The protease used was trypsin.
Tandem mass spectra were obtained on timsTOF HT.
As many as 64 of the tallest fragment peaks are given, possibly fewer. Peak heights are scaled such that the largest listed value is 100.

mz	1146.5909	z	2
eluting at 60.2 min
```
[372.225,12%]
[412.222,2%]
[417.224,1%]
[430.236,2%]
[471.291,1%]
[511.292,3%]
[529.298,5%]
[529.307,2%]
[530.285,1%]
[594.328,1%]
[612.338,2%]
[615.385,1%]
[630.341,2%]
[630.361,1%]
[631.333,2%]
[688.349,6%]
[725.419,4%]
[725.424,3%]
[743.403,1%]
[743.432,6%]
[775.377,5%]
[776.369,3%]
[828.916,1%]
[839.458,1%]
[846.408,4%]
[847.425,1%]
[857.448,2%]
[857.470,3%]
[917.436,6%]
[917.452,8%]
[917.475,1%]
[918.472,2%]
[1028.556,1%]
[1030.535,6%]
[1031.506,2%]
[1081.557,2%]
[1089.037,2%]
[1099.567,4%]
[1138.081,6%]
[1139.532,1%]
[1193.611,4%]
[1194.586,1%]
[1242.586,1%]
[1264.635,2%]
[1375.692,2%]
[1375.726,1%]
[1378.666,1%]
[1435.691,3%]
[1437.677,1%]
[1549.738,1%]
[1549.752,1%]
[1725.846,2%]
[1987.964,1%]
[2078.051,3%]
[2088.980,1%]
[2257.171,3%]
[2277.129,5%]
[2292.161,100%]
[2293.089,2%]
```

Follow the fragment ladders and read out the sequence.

The precursor, m/z 1146.5909 with charge state 2+, has neutral mass 2291.167 Da.

y series, read from the C-terminus, starting from water plus a proton (19.018):
y 372.225: +353.207 = an unread stretch
y 471.291: +99.066 = V
y 631.333: +160.042 = C(+57.02)
y 688.349: +57.016 = G
y 775.377: +87.028 = S
y 846.408: +71.031 = A
y 917.452: +71.044 = A
y 1030.535: +113.083 = L/I
y 1193.611: +163.076 = Y
y 1264.635: +71.024 = A
y 1378.666: +114.031 = N
y 1435.691: +57.025 = G
y 1549.738: +114.047 = N
Remaining mass between the last y ion and MH+: 742.44 = an unread stretch

b ladder (N-terminus first), start = proton (1.007):
b 430.236: +429.229 = an unread stretch
b 529.298: +99.062 = V
b 630.341: +101.043 = T
b 743.432: +113.091 = L/I
b 857.470: +114.038 = N
b 1099.567: +242.097 = a gap that fits N + Q (order open)
b 1375.726: +276.159 = a gap that fits L/I + Y (order open)

From these steps alone: [gap 429.229]VTLNGNAYLAASGC(+57.02)V[gap 353.207]. Mass does not tell L from I, so L stands for either.

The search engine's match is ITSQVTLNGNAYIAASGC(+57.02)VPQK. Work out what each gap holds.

429.229 Da is ITSQ, whose residues add up to 429.222.
353.207 Da is PQK, whose residues add up to 353.206.
The peptide's calculated mass is 2291.158 Da.

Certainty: 0.99
Fragment ions:
  2292.16 precursor
  372.23 y3
  917.45 y9
  1030.54 y10
  688.35 y6
  1138.08 precursor-NH3^2
  743.43 b7
  775.38 y7
  529.30 b5
  846.41 y8
  1193.61 y11
  725.42 b7-H2O
  1099.57 b11
  1435.69 y14
  2078.05 y20
  857.47 b8
  511.29 b5-H2O
  630.34 b6
  612.34 b6-H2O
  1264.64 y12
  631.33 y5
  1081.56 b11-H2O
  412.22 b4-H2O
  430.24 b4
  839.46 b8-H2O
  1378.67 y13
  1375.73 b13
  471.29 y4
  1028.56 b10
  1549.74 y15